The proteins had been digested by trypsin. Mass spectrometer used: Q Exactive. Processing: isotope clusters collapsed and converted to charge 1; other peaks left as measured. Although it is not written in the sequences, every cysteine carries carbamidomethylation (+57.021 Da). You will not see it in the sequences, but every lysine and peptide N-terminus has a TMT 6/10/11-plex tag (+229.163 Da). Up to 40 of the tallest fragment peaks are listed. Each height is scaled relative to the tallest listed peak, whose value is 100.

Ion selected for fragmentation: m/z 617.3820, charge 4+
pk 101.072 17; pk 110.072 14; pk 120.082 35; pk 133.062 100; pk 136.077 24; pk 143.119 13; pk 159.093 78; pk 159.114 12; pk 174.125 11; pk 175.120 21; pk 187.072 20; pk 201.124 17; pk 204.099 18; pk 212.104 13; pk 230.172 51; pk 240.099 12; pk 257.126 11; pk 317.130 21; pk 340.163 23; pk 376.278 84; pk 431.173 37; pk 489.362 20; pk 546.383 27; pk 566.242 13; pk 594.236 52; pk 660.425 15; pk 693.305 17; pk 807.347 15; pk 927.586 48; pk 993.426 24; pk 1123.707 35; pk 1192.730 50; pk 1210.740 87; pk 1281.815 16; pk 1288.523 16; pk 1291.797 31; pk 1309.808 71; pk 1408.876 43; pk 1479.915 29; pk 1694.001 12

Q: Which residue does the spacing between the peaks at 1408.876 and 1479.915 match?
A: Difference 71.039, in line with alanine (A) (residue mass 71.037).

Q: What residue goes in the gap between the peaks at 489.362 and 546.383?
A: It works out to 57.021, which fits glycine (G) (residue mass 57.021).

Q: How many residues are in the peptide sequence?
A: The peptide is 17 residues long.

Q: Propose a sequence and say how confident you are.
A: KGPWPVSVVAVDLNGLK (99%)

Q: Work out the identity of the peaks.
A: W immonium at 159.093, whole tag at 230.172, y1 at 376.278, y2 at 489.362, y3 at 546.383, y4 at 660.425, b4 at 927.586, b6 at 1123.707, b7-H2O at 1192.730, b7 at 1210.740, a8 at 1281.815, b8-H2O at 1291.797, b8 at 1309.808, b9 at 1408.876, b10 at 1479.915, b12 at 1694.001

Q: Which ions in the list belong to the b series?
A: b4, b6, b7, b8, b9, b10 and b12.